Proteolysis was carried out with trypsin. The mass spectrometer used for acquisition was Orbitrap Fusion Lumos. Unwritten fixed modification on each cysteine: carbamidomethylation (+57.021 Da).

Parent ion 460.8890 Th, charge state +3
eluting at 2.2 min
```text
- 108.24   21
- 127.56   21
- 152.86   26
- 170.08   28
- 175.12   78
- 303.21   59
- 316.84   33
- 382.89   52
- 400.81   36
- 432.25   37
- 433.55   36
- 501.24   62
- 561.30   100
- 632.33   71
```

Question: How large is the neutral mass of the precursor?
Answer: Mass (neutral) 1379.645 Da, computed as (m/z − 1.00728) × 3.

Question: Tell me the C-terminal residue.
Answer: Arginine (R)

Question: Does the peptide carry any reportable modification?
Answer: Affirmative: oxidation on M5.

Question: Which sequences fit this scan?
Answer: TRNEM(+15.99)TAEEKR - 99%

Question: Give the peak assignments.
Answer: 561.30: y_4; 175.12: y_1; 632.33: y_5; 501.24: b_4; 303.21: y_2; 432.25: y_3

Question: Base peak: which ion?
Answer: At m/z 561.30 the ion is y_4, which denotes the last 4 residues (EEKR), charge 1+.